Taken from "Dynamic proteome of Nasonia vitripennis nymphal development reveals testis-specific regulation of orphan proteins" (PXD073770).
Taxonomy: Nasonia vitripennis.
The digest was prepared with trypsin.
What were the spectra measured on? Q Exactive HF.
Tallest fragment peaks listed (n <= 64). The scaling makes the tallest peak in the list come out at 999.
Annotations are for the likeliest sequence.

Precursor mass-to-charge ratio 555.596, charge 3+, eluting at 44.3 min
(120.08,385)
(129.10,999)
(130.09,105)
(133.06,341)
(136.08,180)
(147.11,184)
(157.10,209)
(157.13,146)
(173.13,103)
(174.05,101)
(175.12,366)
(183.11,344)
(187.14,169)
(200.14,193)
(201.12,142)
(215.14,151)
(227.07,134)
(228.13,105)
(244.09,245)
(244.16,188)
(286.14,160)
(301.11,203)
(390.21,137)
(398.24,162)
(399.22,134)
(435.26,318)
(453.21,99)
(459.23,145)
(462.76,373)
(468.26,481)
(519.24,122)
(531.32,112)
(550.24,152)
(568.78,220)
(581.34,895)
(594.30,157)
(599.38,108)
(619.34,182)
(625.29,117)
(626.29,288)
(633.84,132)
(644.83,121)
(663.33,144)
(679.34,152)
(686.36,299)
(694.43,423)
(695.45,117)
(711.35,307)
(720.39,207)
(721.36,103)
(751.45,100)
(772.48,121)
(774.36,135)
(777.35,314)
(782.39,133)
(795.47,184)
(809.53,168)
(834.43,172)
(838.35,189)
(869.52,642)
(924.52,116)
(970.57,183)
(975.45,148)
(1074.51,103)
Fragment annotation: 175.12 y1, 227.07 b2-17, 244.09 b2, 301.11 b3, 519.24 y9(2+), 568.78 y10(2+), 626.29 y11(2+), 679.34 y13-64(2+), 711.35 y13(2+), 774.36 y7-64, 838.35 y7
Sequence: DQGIDVAKDAM(ox)AMQR
How sure: favoured
Runners-up: DQGIDVAKDAMAM(ox)QR, outside chance
Organism: Nasonia vitripennis
Looks chimeric with: RVPDIITPNGLNVKK/3 at m/z 555.33, with 147.11 y1, 468.26 b4, 581.34 b5, 694.43 b6, 795.47 b7, 869.52 y8, 970.57 y9